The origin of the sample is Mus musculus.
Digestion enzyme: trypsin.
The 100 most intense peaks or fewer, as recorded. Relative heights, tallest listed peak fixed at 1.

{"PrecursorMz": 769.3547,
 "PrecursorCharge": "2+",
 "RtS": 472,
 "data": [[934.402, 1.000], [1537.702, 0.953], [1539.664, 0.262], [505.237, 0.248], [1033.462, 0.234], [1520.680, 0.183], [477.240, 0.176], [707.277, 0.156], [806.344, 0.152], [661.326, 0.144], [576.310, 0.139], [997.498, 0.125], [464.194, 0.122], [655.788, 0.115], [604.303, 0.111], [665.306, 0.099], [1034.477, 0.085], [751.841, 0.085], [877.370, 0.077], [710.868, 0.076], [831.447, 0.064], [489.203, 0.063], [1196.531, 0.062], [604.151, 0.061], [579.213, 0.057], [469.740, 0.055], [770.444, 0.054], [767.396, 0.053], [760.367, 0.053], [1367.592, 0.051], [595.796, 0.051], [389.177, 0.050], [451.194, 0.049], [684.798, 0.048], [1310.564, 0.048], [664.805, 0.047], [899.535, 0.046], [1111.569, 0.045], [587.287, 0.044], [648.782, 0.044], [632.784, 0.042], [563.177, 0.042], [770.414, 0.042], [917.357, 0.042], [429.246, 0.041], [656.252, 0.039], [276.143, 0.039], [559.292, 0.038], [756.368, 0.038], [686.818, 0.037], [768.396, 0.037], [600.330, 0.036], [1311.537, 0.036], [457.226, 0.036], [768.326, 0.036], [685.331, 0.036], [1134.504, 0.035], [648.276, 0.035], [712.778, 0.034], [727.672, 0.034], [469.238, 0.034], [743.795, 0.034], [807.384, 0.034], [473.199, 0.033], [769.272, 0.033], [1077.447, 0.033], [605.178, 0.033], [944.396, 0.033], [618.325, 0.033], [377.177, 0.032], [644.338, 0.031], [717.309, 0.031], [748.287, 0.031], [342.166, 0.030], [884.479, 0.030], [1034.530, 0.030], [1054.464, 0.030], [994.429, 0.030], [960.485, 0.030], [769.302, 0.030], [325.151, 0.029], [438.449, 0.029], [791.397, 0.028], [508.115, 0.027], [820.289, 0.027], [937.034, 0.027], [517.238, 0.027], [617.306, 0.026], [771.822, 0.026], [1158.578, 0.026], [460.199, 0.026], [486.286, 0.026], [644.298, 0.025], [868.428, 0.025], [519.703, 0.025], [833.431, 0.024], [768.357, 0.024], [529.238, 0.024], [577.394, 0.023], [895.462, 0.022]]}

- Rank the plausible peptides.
  (+57.02)-LGNYVGAVQDC(+57.02)ER
Confidence in the match: highly likely, 85%

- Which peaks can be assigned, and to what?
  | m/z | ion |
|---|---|
| 325.15 | b3-NH3 |
| 377.18 | NYV internal |
| 464.19 | y3 |
| 477.24 | a4 |
| 505.24 | b4 |
| 517.24 | y9^2 |
| 576.31 | a5 |
| 579.21 | y4 |
| 587.29 | b5-NH3 |
| 604.30 | b5 |
| 644.30 | b6-NH3 |
| 655.79 | y11^2 |
| 661.33 | b6 |
| 707.28 | y5 |
| 806.34 | y6 |
| 831.45 | b8 |
| 877.37 | y7 |
| 917.36 | y8-NH3 |
| 934.40 | y8 |
| 1033.46 | y9 |
| 1196.53 | y10 |
| 1310.56 | y11 |
| 1367.59 | y12 |
| 1537.70 | precursor |

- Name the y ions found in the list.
  y3, y4, y5, y6, y7, y8, y9, y10, y11 and y12.